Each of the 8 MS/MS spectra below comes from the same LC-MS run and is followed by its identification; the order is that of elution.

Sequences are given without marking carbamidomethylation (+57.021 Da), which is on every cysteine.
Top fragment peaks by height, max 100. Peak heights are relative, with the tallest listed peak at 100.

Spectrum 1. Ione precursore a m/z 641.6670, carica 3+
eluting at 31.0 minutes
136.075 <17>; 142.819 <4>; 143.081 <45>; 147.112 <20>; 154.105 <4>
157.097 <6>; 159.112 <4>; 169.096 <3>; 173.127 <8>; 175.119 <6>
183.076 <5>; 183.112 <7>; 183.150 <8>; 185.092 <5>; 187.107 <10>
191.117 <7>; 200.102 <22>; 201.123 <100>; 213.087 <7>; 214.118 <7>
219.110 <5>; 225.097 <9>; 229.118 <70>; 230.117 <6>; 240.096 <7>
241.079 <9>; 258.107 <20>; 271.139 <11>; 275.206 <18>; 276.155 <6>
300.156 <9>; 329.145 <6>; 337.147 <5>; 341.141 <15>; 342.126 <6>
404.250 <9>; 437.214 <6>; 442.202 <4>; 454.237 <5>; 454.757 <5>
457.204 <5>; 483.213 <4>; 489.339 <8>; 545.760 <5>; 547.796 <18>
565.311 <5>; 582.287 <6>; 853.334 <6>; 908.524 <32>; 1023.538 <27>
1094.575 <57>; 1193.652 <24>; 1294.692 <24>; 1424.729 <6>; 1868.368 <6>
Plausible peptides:
  VEAAQETVADYQQTIKK isolated at M+1, very likely
Species: Homo sapiens
Assigned peaks: 136.075 -> imm Y | 143.081 -> internal AA | 147.112 -> y1 | 200.102 -> internal AQ | 201.123 -> a2 | 229.118 -> b2 | 240.096 -> internal QE-H2O | 258.107 -> internal QE | 271.139 -> internal AAQ | 275.206 -> y2 | 300.156 -> b3 | 329.145 -> internal AQE | 454.757 -> y7(2+) | 489.339 -> y4 | 547.796 -> y9(2+) | 908.524 -> y7 | 1023.538 -> y8 | 1094.575 -> y9 | 1193.652 -> y10 | 1294.692 -> y11

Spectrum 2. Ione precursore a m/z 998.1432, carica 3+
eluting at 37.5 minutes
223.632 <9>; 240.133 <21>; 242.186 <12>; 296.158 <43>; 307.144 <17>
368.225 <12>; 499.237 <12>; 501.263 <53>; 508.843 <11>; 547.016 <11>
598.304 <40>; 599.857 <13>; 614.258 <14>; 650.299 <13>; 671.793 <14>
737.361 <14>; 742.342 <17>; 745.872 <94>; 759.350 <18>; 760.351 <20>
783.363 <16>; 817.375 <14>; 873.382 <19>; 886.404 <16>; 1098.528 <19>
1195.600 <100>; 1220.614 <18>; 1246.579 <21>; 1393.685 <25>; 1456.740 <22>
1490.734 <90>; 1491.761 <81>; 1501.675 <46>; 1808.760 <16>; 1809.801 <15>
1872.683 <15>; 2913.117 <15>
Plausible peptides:
  GSLKDPAGCLNEGMAPPTPPKNPEEEQK isolated at M+1, very likely
Species: Homo sapiens
Assigned peaks: 240.133 -> b3-H2O | 242.186 -> internal LK | 296.158 -> internal PPT | 368.225 -> b4-H2O | 501.263 -> b5 | 598.304 -> y10(2+) | 650.299 -> b13(2+) | 737.361 -> y13-NH3(2+) | 742.342 -> b15-H2O(2+) | 745.872 -> y13(2+) | 759.350 -> y6 | 760.351 -> y6+i | 873.382 -> y7 | 886.404 -> b9 | 1098.528 -> y9 | 1195.600 -> y10 | 1393.685 -> y12 | 1490.734 -> y13 | 1501.675 -> b15

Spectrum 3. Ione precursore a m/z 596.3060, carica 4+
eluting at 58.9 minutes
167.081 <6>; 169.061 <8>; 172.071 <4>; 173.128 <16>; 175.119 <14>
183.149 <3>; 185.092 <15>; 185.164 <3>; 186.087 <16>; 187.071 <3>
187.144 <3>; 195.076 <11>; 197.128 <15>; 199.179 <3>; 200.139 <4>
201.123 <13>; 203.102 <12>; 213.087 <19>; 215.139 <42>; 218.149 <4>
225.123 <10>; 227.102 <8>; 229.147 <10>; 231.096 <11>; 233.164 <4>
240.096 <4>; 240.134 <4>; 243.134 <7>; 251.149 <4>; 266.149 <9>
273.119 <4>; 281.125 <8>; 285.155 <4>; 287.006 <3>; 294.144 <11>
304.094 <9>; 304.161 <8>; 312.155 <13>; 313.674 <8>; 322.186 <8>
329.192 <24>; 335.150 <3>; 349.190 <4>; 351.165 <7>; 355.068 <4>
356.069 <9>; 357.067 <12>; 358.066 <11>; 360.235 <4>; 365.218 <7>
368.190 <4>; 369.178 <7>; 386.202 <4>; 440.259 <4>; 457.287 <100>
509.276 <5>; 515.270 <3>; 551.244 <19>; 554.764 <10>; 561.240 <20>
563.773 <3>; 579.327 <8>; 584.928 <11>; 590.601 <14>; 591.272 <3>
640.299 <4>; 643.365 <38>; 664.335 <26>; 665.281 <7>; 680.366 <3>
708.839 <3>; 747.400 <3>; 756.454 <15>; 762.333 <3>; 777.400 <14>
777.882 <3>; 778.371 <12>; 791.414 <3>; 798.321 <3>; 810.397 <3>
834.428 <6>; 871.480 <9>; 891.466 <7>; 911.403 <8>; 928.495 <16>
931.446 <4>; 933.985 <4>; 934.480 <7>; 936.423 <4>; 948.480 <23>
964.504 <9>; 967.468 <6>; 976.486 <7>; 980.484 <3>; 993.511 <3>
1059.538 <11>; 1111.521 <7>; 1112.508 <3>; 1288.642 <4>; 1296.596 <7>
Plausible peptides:
  ETVGQSLLHQTQMGDIWPGRK isolated at M+1, very likely
Species: Homo sapiens
Assigned peaks: 203.102 -> a2 | 213.087 -> b2-H2O | 229.147 -> y4(2+) | 231.096 -> b2 | 273.119 -> internal GQS | 285.155 -> internal VGQ | 304.094 -> internal MGD | 312.155 -> b3-H2O | 313.674 -> y5-NH3(2+) | 322.186 -> y5(2+) | 360.235 -> y3 | 369.178 -> b4-H2O | 386.202 -> internal TVGQ | 440.259 -> y4-NH3 | 457.287 -> y4 | 643.365 -> y5 | 756.454 -> y6 | 871.480 -> y7 | 928.495 -> y8 | 933.985 -> y16(2+) | 934.480 -> y16(2+)+i | 948.480 -> b9-NH3 | 1059.538 -> y9 | 1288.642 -> y11

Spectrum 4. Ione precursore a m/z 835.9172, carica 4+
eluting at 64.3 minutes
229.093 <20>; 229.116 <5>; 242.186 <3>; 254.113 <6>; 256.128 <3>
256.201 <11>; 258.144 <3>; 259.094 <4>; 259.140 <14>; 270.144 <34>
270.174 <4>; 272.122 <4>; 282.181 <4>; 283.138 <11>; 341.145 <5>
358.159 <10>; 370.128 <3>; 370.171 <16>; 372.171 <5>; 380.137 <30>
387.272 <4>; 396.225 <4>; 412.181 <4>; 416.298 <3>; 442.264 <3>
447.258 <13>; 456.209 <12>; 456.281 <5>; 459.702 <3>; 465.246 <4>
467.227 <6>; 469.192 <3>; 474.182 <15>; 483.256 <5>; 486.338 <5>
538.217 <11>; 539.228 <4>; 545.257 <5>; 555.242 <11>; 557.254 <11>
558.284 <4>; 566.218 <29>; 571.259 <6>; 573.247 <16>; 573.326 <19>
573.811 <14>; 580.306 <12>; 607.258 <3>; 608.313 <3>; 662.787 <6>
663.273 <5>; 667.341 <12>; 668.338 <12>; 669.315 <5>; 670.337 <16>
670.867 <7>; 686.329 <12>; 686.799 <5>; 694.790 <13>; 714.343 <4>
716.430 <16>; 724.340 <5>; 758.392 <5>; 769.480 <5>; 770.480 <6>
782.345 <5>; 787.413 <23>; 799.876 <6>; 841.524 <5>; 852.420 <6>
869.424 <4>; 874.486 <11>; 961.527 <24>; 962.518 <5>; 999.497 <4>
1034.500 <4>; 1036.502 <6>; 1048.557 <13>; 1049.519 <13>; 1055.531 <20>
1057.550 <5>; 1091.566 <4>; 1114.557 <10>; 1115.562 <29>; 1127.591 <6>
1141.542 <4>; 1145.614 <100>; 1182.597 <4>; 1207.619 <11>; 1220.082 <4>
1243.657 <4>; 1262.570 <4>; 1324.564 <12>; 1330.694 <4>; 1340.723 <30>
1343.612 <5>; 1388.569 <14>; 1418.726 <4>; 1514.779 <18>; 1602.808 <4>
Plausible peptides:
  SQEEVLPSSTTPSPGGALSPSGQPSSSATEVVLR isolated at M+1, very likely
Species: Homo sapiens
Assigned peaks: 254.113 -> internal PSS-H2O | 272.122 -> internal PSS | 283.138 -> internal GQP | 358.159 -> internal EEV | 370.171 -> internal PSGQ | 387.272 -> y3 | 396.225 -> internal PGGAL | 467.227 -> internal PSGQP | 474.182 -> b4 | 483.256 -> internal PGGALS | 486.338 -> y4 | 545.257 -> a5 | 555.242 -> b5-H2O | 573.247 -> b5 | 669.315 -> b6-NH3 | 686.329 -> b6 | 716.430 -> y6 | 852.420 -> b8-H2O | 874.486 -> y8 | 961.527 -> y9 | 1048.557 -> y10 | 1127.591 -> y11-H2O | 1141.542 -> b11-H2O | 1145.614 -> y11 | 1330.694 -> y13 | 1343.612 -> b13 | 1514.779 -> y15

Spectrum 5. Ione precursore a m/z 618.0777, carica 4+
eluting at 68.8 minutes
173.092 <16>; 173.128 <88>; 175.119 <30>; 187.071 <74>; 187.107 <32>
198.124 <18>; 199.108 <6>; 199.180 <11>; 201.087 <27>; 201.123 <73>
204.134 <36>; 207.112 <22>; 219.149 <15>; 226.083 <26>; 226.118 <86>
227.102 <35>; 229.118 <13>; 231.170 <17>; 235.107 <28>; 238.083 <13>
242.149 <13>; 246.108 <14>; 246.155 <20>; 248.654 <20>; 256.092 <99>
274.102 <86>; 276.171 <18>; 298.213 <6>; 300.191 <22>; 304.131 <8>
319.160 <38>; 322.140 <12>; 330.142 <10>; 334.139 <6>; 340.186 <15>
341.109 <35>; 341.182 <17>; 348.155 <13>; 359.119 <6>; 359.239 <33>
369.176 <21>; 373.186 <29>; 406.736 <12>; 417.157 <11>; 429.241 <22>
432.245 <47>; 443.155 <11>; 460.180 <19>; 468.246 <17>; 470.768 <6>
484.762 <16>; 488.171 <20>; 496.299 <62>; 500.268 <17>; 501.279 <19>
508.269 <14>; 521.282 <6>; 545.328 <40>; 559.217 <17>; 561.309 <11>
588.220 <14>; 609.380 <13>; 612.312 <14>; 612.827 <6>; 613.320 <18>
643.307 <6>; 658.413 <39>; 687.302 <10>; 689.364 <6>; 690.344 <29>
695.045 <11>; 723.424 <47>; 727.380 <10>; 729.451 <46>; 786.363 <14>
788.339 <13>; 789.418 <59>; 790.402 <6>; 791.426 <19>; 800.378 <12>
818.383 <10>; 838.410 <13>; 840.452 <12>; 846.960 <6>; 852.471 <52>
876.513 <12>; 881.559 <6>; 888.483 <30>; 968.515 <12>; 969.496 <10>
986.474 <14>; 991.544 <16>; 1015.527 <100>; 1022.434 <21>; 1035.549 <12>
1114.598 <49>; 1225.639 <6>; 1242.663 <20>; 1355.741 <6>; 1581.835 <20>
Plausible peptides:
  DASIPQFKPEIQVYENIHLAR isolated at M+1, very likely
Species: Homo sapiens
Assigned peaks: 175.119 -> y1 | 187.071 -> b2 | 246.108 -> a3 | 246.155 -> y2 | 248.654 -> y4(2+) | 256.092 -> b3-H2O | 274.102 -> b3 | 340.186 -> internal PEI | 359.239 -> y3 | 369.176 -> b4-H2O | 373.186 -> internal PQF | 468.246 -> internal PEIQ | 496.299 -> y4 | 501.279 -> internal PQFK | 508.269 -> y8(2+) | 609.380 -> y5 | 612.827 -> y10-H2O(2+) | 613.320 -> parent-H2O(4+) | 723.424 -> y6 | 727.380 -> b13(2+) | 791.426 -> y13(2+) | 846.960 -> y14-NH3(2+) | 852.471 -> y7 | 1015.527 -> y8 | 1114.598 -> y9 | 1225.639 -> y10-NH3 | 1242.663 -> y10 | 1355.741 -> y11 | 1581.835 -> y13

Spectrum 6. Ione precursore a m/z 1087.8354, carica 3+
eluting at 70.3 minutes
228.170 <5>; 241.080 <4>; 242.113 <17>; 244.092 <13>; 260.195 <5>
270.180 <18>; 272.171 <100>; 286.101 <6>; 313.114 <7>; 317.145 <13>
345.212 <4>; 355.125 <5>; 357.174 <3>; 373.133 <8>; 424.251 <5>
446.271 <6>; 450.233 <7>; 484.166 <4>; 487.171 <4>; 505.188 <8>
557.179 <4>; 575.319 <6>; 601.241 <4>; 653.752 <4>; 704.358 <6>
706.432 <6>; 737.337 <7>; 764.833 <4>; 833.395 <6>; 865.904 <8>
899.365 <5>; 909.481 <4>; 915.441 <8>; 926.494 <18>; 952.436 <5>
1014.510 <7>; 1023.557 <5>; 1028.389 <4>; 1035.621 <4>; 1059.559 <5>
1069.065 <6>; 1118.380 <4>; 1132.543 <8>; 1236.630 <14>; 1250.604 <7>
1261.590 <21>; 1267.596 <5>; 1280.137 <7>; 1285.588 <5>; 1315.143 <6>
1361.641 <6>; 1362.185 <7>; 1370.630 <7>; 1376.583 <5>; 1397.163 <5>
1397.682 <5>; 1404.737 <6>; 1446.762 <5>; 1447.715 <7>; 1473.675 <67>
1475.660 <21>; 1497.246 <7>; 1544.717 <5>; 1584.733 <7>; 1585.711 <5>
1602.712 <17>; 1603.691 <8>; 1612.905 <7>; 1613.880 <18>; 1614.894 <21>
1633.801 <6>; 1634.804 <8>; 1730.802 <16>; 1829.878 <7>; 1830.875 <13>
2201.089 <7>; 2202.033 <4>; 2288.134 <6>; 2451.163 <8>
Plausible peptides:
  SSENSQEDQEVVVVKEPDEGELEEEWLK isolated at M+1, very likely
Species: Homo sapiens
Assigned peaks: 260.195 -> y2 | 286.101 -> b3-H2O | 355.125 -> internal QED-H2O | 357.174 -> internal QEV | 373.133 -> internal QED | 446.271 -> y3 | 487.171 -> b5-H2O | 505.188 -> b5 | 575.319 -> y4 | 704.358 -> y5 | 737.337 -> y12(2+) | 833.395 -> y6 | 865.904 -> y14(2+) | 915.441 -> y15(2+) | 1014.510 -> y17(2+) | 1132.543 -> y9 | 1261.590 -> y10 | 1473.675 -> y12 | 1602.712 -> y13 | 1730.802 -> y14 | 1829.878 -> y15 | 1830.875 -> y15+i

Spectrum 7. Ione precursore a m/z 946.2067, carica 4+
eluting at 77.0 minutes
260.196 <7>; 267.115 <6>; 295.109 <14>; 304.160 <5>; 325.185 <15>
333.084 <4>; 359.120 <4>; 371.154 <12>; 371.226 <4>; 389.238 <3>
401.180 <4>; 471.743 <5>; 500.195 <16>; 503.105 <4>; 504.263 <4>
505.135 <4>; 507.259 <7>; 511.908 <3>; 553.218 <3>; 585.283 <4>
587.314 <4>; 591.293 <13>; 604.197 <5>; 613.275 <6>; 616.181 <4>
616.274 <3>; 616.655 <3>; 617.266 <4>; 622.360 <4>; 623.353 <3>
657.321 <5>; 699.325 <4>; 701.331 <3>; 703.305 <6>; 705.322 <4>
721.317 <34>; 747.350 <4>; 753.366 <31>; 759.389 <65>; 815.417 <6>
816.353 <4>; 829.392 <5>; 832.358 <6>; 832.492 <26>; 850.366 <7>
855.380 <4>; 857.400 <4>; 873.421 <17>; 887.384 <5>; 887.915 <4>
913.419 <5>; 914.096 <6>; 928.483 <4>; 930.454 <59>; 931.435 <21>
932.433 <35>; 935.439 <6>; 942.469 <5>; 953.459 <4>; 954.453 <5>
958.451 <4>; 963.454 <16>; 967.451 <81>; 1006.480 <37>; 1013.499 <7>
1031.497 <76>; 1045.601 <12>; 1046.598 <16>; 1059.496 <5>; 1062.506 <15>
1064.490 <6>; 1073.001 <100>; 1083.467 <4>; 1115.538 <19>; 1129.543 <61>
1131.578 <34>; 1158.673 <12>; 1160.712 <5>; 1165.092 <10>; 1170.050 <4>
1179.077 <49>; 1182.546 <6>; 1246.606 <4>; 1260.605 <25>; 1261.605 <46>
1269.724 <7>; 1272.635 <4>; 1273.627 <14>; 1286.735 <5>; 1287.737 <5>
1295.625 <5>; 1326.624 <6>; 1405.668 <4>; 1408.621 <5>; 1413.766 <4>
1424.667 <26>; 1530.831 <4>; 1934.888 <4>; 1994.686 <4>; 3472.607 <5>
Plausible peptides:
  YLSDHSFLVSQGDREQAPNLVYMVTGNPASDEIK isolated at M+1, very likely
Species: Homo sapiens
Assigned peaks: 260.196 -> y2 | 267.115 -> internal YM-CO | 295.109 -> internal YM | 325.185 -> internal PNL | 371.154 -> internal PASD | 371.226 -> y3-H2O | 389.238 -> y3 | 500.195 -> internal PASDE | 504.263 -> y4 | 507.259 -> internal LVYM | 587.314 -> internal PNLVY | 591.293 -> y5 | 616.274 -> b5 | 703.305 -> b6 | 753.366 -> b20(3+) | 759.389 -> y7 | 832.358 -> b7-H2O | 850.366 -> b7 | 873.421 -> y8 | 913.419 -> y9-NH3 | 930.454 -> y9 | 958.451 -> b17-H2O(2+) | 963.454 -> b8 | 967.451 -> b17(2+) | 1031.497 -> y10 | 1064.490 -> b19-NH3(2+) | 1073.001 -> b19(2+) | 1129.543 -> b20(2+) | 1179.077 -> b21(2+) | 1260.605 -> b22(2+) | 1261.605 -> y12 | 1424.667 -> y13
Probable co-eluting peptide: GDCDGVQINVPITFQVK (2+), giving 333.084 -> b3 | 505.135 -> b5 | 604.197 -> b6 | 832.492 -> y7 | 1045.601 -> y9 | 1286.735 -> y11

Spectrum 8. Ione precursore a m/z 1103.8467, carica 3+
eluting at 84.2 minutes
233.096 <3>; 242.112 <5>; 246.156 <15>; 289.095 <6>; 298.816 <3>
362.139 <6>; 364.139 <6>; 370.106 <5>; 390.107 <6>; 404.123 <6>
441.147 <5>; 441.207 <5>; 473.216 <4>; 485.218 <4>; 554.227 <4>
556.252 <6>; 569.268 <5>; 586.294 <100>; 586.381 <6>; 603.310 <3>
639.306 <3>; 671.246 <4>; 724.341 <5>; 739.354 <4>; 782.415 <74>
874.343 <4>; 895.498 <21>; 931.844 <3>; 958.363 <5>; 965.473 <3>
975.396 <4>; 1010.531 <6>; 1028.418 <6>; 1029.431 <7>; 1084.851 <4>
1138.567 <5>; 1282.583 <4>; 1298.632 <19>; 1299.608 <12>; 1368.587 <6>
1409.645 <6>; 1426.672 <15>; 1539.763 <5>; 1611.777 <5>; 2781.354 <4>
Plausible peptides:
  CDNLGQWTAPAPVCQALQCQDLPVPNEAR isolated at M+1, very likely
Species: Homo sapiens
Assigned peaks: 246.156 -> y2 | 289.095 -> internal CQ | 390.107 -> b3 | 404.123 -> internal CQD | 473.216 -> internal GQWT | 485.218 -> internal PVCQ | 556.252 -> internal PVCQA | 569.268 -> y5-NH3 | 586.294 -> y5 | 671.246 -> b6-NH3 | 782.415 -> y7 | 874.343 -> b7 | 895.498 -> y8 | 958.363 -> b8-NH3 | 975.396 -> b8 | 1010.531 -> y9 | 1028.418 -> b9-H2O | 1409.645 -> y12-NH3 | 1426.672 -> y12 | 1539.763 -> y13

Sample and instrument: This sample is of Homo sapiens origin. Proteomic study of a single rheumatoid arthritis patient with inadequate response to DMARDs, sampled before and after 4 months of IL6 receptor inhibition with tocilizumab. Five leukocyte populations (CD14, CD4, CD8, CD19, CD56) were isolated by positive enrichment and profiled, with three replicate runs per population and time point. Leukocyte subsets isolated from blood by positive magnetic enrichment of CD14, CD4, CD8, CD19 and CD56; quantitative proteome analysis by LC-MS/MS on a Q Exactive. Recorded for this sample: clinical group: rheumatoid arthritis; material: CD56+ NK cells; treatment: tocilizumab; time: 4 months; method: LC-MS/MS Q Exactive. The digesting enzyme was trypsin. How were the ions fragmented? By HCD.